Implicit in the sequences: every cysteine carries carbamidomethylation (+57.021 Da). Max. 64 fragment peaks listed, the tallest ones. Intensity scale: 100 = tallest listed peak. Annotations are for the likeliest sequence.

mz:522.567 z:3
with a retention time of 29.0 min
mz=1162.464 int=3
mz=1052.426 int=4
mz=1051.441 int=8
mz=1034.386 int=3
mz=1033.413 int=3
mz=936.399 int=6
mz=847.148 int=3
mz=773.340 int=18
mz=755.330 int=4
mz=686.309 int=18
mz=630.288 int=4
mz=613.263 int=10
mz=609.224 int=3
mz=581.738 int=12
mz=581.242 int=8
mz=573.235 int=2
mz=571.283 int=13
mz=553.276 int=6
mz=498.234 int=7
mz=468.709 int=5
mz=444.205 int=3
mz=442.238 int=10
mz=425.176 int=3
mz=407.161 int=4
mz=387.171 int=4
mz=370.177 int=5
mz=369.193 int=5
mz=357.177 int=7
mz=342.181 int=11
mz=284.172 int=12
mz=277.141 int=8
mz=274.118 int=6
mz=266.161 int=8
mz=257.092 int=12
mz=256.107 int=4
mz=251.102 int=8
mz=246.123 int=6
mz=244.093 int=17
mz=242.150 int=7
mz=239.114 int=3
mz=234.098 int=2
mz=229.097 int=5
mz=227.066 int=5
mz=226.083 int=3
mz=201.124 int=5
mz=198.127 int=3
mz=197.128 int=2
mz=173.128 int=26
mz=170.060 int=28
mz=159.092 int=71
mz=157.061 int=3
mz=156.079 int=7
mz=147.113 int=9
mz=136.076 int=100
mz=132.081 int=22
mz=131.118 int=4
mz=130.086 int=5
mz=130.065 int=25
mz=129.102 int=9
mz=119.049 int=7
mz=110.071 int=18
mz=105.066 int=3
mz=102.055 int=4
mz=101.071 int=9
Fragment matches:
101.071 Q immonium
102.055 E immonium
110.071 H immonium
129.102 y1-18
130.086 y1-17
136.076 Y immonium
147.113 y1
159.092 W immonium
173.128 internal SI-28
201.124 internal SI
239.114 internal TH
242.150 internal IQ
244.093 internal QD
246.123 a2
251.102 internal YS
256.107 b2-18
266.161 y2-18
274.118 b2
277.141 y5-18^2+
284.172 y2
357.177 internal IQD
369.193 b3-18
387.171 y7^2+
425.176 internal EGTH
442.238 y4
444.205 internal SIQD
468.709 y8^2+
498.234 b4-17
553.276 y5-18
571.283 y5
581.242 y10-18^2+
581.738 y10-17^2+
613.263 b5-17
630.288 b5
686.309 y6
755.330 y7-18
773.340 y7
936.399 y8
1033.413 y9-18
1051.441 y9
1162.464 y10-17
Top hit: WSIQDYSDEGTHK
Estimated confidence: 99%
Modifications: none
Elemental formula: C68H96N18O25
Calculated monoisotopic mass: 1564.6794 Da
Bond coverage: 9 of 12
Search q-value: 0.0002
Taxon: Salmo salar
Order taken from the database: W1-S2, I3-Q4, G10-T11

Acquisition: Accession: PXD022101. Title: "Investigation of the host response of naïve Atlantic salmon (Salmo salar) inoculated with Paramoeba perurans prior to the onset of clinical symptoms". Species of origin: Salmo salar. Conditions of this sample: material: blood serum. The proteins underwent trypsin digestion. Data were collected with HCD fragmentation on Q Exactive.